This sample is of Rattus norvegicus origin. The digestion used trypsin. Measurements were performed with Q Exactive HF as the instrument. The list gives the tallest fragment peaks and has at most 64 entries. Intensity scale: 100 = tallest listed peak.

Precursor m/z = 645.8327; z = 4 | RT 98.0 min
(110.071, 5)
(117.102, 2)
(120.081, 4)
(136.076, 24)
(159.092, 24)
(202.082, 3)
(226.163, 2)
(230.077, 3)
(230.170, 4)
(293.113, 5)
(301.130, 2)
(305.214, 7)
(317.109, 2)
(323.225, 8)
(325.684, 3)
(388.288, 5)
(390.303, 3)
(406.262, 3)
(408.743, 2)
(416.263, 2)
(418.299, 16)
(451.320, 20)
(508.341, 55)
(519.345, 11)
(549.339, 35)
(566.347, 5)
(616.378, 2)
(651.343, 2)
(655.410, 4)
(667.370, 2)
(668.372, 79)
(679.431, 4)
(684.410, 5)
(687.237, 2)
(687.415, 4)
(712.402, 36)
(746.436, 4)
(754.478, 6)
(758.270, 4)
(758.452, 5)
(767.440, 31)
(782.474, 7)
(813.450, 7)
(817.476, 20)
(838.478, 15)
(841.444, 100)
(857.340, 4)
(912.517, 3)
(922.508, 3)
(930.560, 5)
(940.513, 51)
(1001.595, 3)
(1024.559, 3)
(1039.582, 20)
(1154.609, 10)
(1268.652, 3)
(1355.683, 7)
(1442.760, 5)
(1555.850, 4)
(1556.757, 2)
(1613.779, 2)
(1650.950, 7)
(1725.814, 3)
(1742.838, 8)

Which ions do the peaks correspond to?
| m/z | ion |
|---|---|
| 451.320 | y1 |
| 226.163 | y1 2+ |
| 508.341 | y2 |
| 668.372 | y3 |
| 767.440 | y4 |
| 838.478 | y5 |
| 1024.559 | y6 |
| 418.299 | b1 |
| 549.339 | b2 |
| 712.402 | b3 |
| 841.444 | b4 |
| 940.513 | b5 |
| 1039.582 | b6 |
| 1154.609 | b7 |
| 1268.652 | b8 |
| 1355.683 | b9 |
| 1556.757 | b11 |
| 1742.838 | b12 |
| 651.343 | y3-NH3 |
| 922.508 | b5-H2O |
| 1725.814 | b12-NH3 |
| 390.303 | a1 |
| 684.410 | a3 |
| 813.450 | a4 |
| 912.517 | a5 |
| 202.082 | int NS |
| 230.077 | int DN |
| 293.113 | int YE |
| 301.130 | int NW |
| 317.109 | int DNS |
| 136.076 | immonium Y |
| 159.092 | immonium W |
| 305.214 | intact tag |

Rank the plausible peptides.
1. [TMTpro]-LMYEVVDNSSNWAVC[Carbamidomethyl]GK[TMTpro]	confident, 99%
Apparently also in the isolation window: [TMTpro]-VNLDALAQQLDK[TMTpro] (3+, m/z 646.05): y2 566.347, y3 679.431, b4 746.436, b5 817.476, b6 930.560, b7 1001.595